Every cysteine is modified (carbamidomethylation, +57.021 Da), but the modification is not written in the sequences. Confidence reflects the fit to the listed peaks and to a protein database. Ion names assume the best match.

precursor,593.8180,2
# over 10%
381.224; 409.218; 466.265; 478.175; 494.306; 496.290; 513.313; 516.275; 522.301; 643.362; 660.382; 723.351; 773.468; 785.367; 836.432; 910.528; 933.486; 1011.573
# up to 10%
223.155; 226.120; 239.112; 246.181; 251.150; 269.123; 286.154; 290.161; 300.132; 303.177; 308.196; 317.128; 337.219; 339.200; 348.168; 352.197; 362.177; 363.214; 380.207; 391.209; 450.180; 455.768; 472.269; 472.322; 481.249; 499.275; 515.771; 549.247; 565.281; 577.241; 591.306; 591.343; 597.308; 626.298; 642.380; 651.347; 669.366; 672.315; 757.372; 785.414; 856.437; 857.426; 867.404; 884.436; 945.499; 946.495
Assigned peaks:
| m/z | ion |
|---|---|
| 246.181 | y2 +VK |
| 466.265 | y4 +GY |
| 626.298 | y5 +C |
| 723.351 | y6 +P |
| 362.177 | y6 2+ |
| 836.432 | y7 +L |
| 933.486 | y8 +P |
| 515.771 | y9 2+ +P |
| 308.196 | PPL internal |
| 478.175 | PCGY internal |
| 565.281 | PPLPC internal |
| 577.241 | PCGYV internal |
Call: VGPPLPCGYVK (99%)
Chemical formula: C55H87N13O14S
Calculated mass: 1185.6216 Da
Backbone bonds with an ion: 7 of 10
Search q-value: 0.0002
Precursor neutral mass: 1185.621 Da
Order not shown by the fragments: V1-G2, G8-Y9, V10-K11

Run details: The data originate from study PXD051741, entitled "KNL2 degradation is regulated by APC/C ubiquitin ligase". Taxon: Arabidopsis thaliana. Conditions of this sample: extract: IgG bead affinity purification, in-gel tryptic digest. The sample was digested using trypsin. The spectra were recorded on maXis.